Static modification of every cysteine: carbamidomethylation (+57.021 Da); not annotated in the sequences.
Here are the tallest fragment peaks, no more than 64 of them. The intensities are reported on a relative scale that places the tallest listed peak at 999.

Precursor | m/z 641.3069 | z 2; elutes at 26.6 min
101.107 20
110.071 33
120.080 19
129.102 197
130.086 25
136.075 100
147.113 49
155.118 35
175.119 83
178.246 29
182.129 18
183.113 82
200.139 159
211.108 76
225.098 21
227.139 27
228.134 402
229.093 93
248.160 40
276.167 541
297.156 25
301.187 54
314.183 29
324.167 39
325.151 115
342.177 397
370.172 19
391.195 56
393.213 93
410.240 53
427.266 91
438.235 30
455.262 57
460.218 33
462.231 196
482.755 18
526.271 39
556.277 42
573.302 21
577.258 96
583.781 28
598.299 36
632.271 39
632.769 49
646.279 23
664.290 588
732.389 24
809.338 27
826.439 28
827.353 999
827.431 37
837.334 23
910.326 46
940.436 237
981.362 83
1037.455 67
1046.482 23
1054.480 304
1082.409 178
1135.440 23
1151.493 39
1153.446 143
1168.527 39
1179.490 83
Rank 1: LNNLYSDADTR
Posterior probability: 0.99
Modifications: none
Elemental formula: C53H84N16O21
Theoretical neutral mass: 1280.5997 Da
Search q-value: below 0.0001
Neutral mass: 1280.599 Da
Order not fixed by the main ion series: none
Matched peaks:
y7: 827.353
y6: 664.290
y2: 276.167
b2: 228.134
b3: 342.177
y9: 1054.480
y8: 940.436
y4: 462.231
a2: 200.139
b3-NH3: 325.151
imm(Y): 136.075
y5: 577.258
int. NN: 229.093
a4: 427.266
y1: 175.119
b2-NH3: 211.108
y9-NH3: 1037.455
b4: 455.262
y3: 391.195
b3-H2O: 324.167
y10-NH3: 1151.493
y10: 1168.527
b4-NH3: 438.235
a3: 314.183
y7-H2O: 809.338
y6-H2O: 646.279

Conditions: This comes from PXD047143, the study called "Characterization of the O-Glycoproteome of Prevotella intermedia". The sample originates from Prevotella intermedia ATCC 25611 = DSM 20706. Experimental condition: strain: ATCC 25611. Cleaved with trypsin. Instrument | Orbitrap Fusion Lumos.